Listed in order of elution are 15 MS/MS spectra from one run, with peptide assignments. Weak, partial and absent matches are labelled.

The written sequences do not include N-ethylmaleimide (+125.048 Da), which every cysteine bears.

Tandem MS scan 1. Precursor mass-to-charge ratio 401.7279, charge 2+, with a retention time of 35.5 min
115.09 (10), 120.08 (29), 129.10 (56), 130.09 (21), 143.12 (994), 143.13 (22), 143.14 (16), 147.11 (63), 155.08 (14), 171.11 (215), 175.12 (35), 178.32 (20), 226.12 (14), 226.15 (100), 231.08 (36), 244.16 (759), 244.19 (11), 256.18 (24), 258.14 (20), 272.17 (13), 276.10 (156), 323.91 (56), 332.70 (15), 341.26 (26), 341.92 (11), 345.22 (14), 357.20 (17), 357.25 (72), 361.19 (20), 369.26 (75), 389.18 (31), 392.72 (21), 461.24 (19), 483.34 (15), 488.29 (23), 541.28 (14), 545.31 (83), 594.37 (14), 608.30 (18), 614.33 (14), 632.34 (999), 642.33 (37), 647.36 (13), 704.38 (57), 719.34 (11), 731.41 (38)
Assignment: AVSGMLPK 0.99
Formula: C35H63N9O10S
Matched peaks:
ion	m/z
y1-18	129.10
y1-17	130.09
a2	143.12
y1	147.11
b2	171.11
y2-18	226.15
y2	244.16
b3	258.14
int SGM	276.10
y7-18^2	357.20
y3	357.25
int SGML	389.18
p-18^2	392.72
y4	488.29
b6-18	541.28
y5	545.31
y6-18	614.33
y6	632.34
y7	731.41

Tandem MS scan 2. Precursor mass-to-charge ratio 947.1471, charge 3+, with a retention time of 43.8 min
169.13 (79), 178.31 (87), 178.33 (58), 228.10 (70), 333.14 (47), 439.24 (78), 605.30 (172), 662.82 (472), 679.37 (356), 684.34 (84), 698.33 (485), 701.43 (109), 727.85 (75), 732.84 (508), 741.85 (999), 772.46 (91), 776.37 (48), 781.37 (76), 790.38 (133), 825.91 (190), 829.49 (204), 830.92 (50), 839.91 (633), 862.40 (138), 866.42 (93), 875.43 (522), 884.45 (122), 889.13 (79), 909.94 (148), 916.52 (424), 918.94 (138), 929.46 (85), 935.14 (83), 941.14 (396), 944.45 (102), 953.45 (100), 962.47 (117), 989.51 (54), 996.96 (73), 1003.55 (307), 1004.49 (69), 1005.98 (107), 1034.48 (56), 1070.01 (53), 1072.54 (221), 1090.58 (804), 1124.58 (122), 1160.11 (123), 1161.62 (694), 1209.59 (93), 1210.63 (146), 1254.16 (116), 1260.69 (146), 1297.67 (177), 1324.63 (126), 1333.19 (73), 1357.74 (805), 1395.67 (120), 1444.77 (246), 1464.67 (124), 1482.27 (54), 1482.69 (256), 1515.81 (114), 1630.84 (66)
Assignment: SSASSTANRPIHDASPVASSSGAAQTILR 0.99
Formula: C116H195N39O44
Matched peaks:
ion	m/z
b3-18	228.10
b4	333.14
int ANRP	439.24
b12^2	605.30
b13^2	662.82
y14^2	679.37
b14^2	698.33
y6	701.43
b15-18^2	732.84
b15^2	741.85
y7	772.46
b16-18^2	781.37
b16^2	790.38
y8	829.49
b17^2	839.91
b9	862.40
b18-18^2	866.42
b18^2	875.43
y18^2	884.45
y27^3	889.13
b19-18^2	909.94
y9	916.52
b19^2	918.94
p-18^3	941.14
b20-18^2	953.45
b20^2	962.47
y20^2	989.51
b21-18^2	996.96
y10	1003.55
b21^2	1005.98
b22^2	1034.48
b23^2	1070.01
b11	1072.54
y11	1090.58
y22^2	1124.58
y23^2	1160.11
y12	1161.62
b12	1209.59
y24^2	1210.63
y25^2	1254.16
y13	1260.69
y26^2	1297.67
b13	1324.63
y27^2	1333.19
y14	1357.74
b14	1395.67
y15	1444.77
b15-18	1464.67
b15	1482.69
y16	1515.81
y17	1630.84

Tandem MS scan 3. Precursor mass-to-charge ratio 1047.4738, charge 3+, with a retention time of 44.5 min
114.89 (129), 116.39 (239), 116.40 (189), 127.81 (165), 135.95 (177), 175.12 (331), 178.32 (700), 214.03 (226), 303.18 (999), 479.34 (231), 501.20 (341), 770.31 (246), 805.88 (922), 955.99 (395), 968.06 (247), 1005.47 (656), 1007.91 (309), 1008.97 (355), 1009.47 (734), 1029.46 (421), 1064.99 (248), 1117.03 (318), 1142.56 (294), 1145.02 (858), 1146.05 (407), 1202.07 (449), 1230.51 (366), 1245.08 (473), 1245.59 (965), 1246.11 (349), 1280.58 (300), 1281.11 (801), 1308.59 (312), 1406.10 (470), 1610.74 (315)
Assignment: GSGESYASLGSQGYSVPAYHHPQQAYDQR 0.90
Formula: C136H194N40O47
Matched peaks:
ion	m/z
y1	175.12
y2	303.18
y13^2	805.88
y8	1005.47
y17^2	1008.97
y17^2+i	1009.47
y20^2	1145.02
b25^2	1280.58
y13	1610.74

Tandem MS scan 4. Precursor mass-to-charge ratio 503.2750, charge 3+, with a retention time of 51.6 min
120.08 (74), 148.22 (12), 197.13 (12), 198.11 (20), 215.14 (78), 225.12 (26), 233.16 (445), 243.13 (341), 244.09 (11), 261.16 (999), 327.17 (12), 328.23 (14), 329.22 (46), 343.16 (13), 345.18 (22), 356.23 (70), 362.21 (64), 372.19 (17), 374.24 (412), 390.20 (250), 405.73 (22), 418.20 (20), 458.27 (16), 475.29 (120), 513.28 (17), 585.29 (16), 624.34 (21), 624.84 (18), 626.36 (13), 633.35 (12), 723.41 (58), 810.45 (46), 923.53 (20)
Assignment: LEQDVLSPLAHTGK 0.90
Formula: C66H110N18O22
Matched peaks:
ion	m/z
a2	215.14
b2-18	225.12
b2	243.13
int QDV	343.16
y7^2	362.21
y8^2	405.73
y5	513.28
b5	585.29
y12-18^2	624.34
y12-17^2	624.84
y6	626.36
y12^2	633.35
y7	723.41
y8	810.45
y9	923.53

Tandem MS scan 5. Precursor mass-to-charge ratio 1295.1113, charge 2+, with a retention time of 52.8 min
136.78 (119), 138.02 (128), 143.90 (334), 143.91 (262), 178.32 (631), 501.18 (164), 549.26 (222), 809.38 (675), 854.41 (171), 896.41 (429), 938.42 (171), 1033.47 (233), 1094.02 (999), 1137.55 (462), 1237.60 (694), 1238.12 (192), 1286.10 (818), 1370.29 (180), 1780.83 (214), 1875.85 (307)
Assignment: DSLSPLTASGGLNQSGAHSPYGETSR 0.90
Formula: C107H169N33O42
Matched peaks:
ion	m/z
y5	549.26
y7	809.38
y8	896.41
y19^2	938.42
y9	1033.47
y22^2	1094.02
y23^2	1137.55
y25^2	1237.60
p-18^2	1286.10
b19	1780.83
y19	1875.85

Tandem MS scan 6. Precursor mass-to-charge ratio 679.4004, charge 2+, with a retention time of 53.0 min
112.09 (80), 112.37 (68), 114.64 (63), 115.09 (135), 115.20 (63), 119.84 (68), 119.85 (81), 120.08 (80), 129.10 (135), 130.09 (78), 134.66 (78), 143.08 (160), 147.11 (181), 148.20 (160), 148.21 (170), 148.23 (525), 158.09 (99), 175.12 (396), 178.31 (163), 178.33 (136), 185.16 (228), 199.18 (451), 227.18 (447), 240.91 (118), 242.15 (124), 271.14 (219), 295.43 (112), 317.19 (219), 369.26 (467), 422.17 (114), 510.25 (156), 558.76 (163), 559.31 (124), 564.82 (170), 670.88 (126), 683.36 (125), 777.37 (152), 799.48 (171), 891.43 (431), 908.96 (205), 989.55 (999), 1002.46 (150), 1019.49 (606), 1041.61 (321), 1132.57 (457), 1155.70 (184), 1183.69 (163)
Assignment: LVRPYGILEAAR 0.90
Formula: C62H104N18O16
Matched peaks:
ion	m/z
imm(R-17)	112.09
y1-17	158.09
y1	175.12
a2	185.16
y3	317.19
b3	369.26
y5	559.31
y10-17^2	564.82
p-17^2	670.88
b7	799.48
y9	989.55
b9	1041.61
a11	1155.70
b11	1183.69

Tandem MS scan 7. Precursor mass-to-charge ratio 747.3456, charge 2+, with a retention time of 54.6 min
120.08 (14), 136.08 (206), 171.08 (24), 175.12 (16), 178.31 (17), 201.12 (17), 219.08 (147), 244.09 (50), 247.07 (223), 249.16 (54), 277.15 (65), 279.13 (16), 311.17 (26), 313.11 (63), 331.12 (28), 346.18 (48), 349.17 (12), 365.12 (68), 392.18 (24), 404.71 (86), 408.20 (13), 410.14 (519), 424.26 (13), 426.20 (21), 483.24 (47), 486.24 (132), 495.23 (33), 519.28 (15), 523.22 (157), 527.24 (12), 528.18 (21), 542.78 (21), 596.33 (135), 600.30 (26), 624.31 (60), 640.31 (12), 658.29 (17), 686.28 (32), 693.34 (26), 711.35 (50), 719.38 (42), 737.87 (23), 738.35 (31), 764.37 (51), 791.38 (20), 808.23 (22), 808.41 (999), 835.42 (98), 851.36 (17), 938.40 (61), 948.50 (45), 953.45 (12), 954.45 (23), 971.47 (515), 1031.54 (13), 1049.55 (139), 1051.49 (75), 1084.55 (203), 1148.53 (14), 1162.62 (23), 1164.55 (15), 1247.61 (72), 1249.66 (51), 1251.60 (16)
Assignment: DMYLYPDLHGNR 0.99
Formula: C66H96N18O20S
Matched peaks:
ion	m/z
imm(Y)	136.08
y1	175.12
a2	219.08
b2	247.07
int YL-28	249.16
int YL	277.15
y3	346.18
y7^2	404.71
int MYL	408.20
b3	410.14
y4	483.24
y8^2	486.24
a4	495.23
b4	523.22
y9^2	542.78
y5	596.33
y10^2	624.31
a5	658.29
b5	686.28
y6-18	693.34
y6	711.35
y7-17	791.38
y7	808.41
y8-17	954.45
y8	971.47
y9	1084.55
y10	1247.61

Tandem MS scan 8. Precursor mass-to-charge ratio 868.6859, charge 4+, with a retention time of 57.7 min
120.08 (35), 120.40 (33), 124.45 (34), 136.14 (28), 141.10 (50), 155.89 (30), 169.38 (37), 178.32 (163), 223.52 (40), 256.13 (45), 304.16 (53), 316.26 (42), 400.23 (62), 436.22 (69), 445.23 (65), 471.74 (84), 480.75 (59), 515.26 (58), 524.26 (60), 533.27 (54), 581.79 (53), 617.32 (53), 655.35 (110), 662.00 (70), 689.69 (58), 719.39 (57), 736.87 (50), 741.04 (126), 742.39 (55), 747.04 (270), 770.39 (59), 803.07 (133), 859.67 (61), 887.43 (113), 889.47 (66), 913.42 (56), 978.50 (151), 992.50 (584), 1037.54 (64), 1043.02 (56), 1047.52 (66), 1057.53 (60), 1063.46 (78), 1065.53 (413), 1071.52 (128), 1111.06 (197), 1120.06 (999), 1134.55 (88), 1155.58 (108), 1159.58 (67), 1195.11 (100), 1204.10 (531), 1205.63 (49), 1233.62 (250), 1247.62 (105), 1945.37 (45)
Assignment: LRGFGSTSTASPAPGTPLGLSTSGHGSFTSPGTPAGR 0.90
Formula: C149H235N45O51
Matched peaks:
ion	m/z
imm(F)	120.08
int ASP	256.13
y4	400.23
b9-18^2	445.23
b10-18^2	480.75
b11-18^2	524.26
b11^2	533.27
y7	655.35
y21^3	662.00
b7	719.39
y8	742.39
y24^3	747.04
y26^3	803.07
y19^2	887.43
b10	978.50
y21^2	992.50
a11	1037.54
y22^2	1043.02
b11-18	1047.52
b11	1065.53
y23^2	1071.52
y24-18^2	1111.06
y24^2	1120.06
y12	1134.55
y25^2	1155.58
y26-18^2	1195.11
y26^2	1204.10
a13	1205.63
b13	1233.62
y27^2	1247.62

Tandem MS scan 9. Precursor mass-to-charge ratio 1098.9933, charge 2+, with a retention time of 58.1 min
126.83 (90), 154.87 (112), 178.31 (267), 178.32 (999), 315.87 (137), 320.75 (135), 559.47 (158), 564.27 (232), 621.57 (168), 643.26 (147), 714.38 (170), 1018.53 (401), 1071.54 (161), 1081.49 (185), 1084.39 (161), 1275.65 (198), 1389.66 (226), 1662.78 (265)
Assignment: TGSSMAGSENGEAGGGGLLSGSWK 0.60
Matched peaks:
ion	m/z
y5	564.27
y11	1018.53
y12-18	1071.54
y14	1275.65
y15	1389.66
y18	1662.78

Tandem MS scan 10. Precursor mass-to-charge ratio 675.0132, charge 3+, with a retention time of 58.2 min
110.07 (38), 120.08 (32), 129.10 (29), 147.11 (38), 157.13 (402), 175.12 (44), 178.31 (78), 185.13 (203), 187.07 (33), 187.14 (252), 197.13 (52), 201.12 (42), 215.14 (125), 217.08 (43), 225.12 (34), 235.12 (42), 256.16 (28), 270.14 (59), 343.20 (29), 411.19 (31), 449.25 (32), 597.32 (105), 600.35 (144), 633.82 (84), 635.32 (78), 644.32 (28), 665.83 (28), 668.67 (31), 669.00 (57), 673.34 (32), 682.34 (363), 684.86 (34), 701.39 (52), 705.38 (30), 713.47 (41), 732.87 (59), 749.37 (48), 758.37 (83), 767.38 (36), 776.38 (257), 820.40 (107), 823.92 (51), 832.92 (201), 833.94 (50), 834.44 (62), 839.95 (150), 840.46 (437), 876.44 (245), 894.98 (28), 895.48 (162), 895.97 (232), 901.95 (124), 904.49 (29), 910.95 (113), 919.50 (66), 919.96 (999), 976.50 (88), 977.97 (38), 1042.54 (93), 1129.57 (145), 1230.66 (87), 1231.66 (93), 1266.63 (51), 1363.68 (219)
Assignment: ALSSLSTPHSCLTPSQIR 0.99
Formula: C86H143N25O29S
Matched peaks:
ion	m/z
imm(H)	110.07
a2	157.13
y1	175.12
b2	185.13
int LT-28	187.14
int LT-18	197.13
int LS	201.12
int LT	215.14
int PH	235.12
y5	600.35
y10^2	633.82
p-18^3	669.00
y11-18^2	673.34
y11^2	682.34
y6	701.39
y12^2	732.87
y13-18^2	767.38
y13^2	776.38
y14-18^2	823.92
y14^2	832.92
y15^2	876.44
y16-18^2	910.95
y16^2	919.96
y17^2	976.50
y8	1042.54
y9	1129.57
y10	1266.63
y11	1363.68

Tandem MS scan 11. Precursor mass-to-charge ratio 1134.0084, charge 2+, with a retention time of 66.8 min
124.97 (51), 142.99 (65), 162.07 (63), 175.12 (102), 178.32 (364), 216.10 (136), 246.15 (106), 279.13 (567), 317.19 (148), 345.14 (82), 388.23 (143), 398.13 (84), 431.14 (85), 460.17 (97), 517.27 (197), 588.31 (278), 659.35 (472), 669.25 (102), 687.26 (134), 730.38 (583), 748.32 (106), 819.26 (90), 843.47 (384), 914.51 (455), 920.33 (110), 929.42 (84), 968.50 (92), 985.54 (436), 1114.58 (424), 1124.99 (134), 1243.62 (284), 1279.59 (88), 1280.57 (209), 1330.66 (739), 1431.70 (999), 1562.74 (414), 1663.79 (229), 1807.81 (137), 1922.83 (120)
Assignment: TNEDGSTMTSEEAALAAAEAAAR 0.99
Formula: C89H147N27O40S
Matched peaks:
ion	m/z
y1	175.12
b2	216.10
y2	246.15
y3	317.19
b3	345.14
y4	388.23
b4	460.17
y5	517.27
y6	588.31
y7	659.35
b7-18	687.26
y8	730.38
y9	843.47
y10	914.51
b9-17	920.33
y11	985.54
y12	1114.58
p-18^2	1124.99
y13	1243.62
y14	1330.66
y15	1431.70
y16	1562.74
y17	1663.79

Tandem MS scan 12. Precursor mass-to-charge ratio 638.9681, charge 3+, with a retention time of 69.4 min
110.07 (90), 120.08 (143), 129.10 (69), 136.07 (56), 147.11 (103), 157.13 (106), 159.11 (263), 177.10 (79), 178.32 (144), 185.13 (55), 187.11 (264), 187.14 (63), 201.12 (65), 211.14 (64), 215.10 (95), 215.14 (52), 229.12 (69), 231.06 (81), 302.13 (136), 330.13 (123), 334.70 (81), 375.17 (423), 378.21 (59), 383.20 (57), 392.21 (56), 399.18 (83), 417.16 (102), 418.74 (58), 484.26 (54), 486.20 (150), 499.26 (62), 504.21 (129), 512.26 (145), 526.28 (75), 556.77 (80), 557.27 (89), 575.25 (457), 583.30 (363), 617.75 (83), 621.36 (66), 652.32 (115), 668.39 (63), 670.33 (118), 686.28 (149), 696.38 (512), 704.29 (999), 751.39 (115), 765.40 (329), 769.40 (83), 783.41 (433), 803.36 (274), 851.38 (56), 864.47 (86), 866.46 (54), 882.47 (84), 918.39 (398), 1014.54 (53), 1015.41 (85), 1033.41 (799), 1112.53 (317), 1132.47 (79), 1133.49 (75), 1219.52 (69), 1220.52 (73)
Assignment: GFGHIAISVDDVEAECK 0.99
Formula: C83H127N21O29S
Matched peaks:
ion	m/z
imm(H)	110.07
imm(F)	120.08
y1-18	129.10
y1	147.11
int IA-28	157.13
int SV-28	159.11
a2	177.10
int IA	185.13
int SV	187.11
int IS	201.12
int VD	215.10
int VE	229.12
int DD	231.06
int SVD	302.13
int VDD	330.13
y2	375.17
b8-18^2	383.20
b8^2	392.21
b4	399.18
int SVDD	417.16
a5	484.26
y3-18	486.20
b10^2	499.26
y3	504.21
b5	512.26
b11^2	556.77
b11^2+i	557.27
y4	575.25
b6	583.30
a7	668.39
y5-18	686.28
b7	696.38
y5	704.29
b8-18	765.40
b8	783.41
y6	803.36
b9-18	864.47
b9	882.47
y7	918.39
y8-18	1015.41
y8	1033.41
b11	1112.53
y9	1132.47
y10	1219.52
y10+i	1220.52

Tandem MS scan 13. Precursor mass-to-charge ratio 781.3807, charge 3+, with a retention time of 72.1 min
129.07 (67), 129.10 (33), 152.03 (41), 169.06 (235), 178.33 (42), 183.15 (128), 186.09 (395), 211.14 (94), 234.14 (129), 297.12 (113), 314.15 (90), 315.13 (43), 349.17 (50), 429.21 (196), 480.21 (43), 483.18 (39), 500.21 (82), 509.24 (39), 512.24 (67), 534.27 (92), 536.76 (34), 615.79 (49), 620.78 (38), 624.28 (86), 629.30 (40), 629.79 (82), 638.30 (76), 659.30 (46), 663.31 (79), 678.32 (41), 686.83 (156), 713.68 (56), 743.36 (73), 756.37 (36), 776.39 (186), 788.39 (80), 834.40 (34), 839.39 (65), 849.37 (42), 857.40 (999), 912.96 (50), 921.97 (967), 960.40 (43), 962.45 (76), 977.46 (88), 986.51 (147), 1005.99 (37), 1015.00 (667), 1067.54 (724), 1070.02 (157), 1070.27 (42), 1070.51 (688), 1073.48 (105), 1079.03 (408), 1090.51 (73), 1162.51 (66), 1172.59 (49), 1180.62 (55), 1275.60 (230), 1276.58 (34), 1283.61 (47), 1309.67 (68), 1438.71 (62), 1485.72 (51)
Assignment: GQQGEPGLHEEIPIPTFYDSK 0.99
Formula: C105H156N26O35
Matched peaks:
ion	m/z
y1-18	129.10
b2-17	169.06
int IP-28	183.15
b2	186.09
int IP	211.14
y2	234.14
b3-17	297.12
b3	314.15
int QGE	315.13
y3	349.17
y7^2	429.21
b5-17	483.18
b5	500.21
int LHEE	509.24
y4	512.24
y9^2	534.27
b12-17^2	629.79
b12^2	638.30
y5	659.30
int PGLHEE	663.31
b13-17^2	678.32
b13^2	686.83
b14^2	743.36
y13^2	788.39
y7-18	839.39
y7	857.40
y16-18^2	912.96
y16^2	921.97
y18-18^2	1005.99
y18^2	1015.00
y9	1067.54
y19-18^2	1070.02
y19-17^2	1070.51
y19^2	1079.03
b11	1162.51
y10	1180.62
b12	1275.60
y11	1309.67
y12	1438.71
b14	1485.72

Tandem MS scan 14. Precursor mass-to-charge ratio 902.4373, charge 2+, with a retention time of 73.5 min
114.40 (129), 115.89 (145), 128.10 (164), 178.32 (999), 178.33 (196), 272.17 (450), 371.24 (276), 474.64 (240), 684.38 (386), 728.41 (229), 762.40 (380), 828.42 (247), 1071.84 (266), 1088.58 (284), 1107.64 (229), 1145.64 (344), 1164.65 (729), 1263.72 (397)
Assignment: [Acetyl]-MQNDQGQVVDLYVPR 0.90
Formula: C77H122N22O26S
Matched peaks:
ion	m/z
y2	272.17
y3	371.24
y6	762.40
y10	1145.64

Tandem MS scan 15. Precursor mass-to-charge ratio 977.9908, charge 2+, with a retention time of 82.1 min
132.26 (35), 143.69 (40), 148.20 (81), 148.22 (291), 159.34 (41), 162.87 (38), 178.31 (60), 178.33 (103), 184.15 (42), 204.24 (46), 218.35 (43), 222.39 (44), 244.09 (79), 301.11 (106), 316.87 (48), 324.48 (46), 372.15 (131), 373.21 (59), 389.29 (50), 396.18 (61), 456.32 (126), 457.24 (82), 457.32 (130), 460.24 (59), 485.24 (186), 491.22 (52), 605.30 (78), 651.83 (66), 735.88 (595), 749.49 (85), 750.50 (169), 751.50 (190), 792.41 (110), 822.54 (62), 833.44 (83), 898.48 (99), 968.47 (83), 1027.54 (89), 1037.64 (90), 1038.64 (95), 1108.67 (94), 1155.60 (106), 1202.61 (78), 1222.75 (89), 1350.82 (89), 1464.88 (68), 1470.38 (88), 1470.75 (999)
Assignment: GGADALPAFQELFTHGAPR 0.90
Formula: C88H131N25O26
Matched peaks:
ion	m/z
int GAD	244.09
b4	301.11
b5	372.15
a6	457.24
b6	485.24
y11^2	651.83
y13^2	735.88
y14^2	792.41
y8	898.48
y9	1027.54
y10	1155.60
y13	1470.75

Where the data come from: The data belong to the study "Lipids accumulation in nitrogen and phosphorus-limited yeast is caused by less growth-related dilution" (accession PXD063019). Species in the dataset: Yarrowia lipolytica and Rhodotorula toruloides. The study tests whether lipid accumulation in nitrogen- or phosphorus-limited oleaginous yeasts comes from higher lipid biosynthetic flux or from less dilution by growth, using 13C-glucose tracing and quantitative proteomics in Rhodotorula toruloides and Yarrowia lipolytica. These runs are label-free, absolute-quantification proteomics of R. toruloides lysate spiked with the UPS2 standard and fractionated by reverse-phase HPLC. Conditions of this sample: strain: IFO0880; material: cells; method: label-free data-dependent acquisition, Orbitrap Fusion Lumos. The peptides result from digestion with trypsin. How were the ions fragmented? By HCD.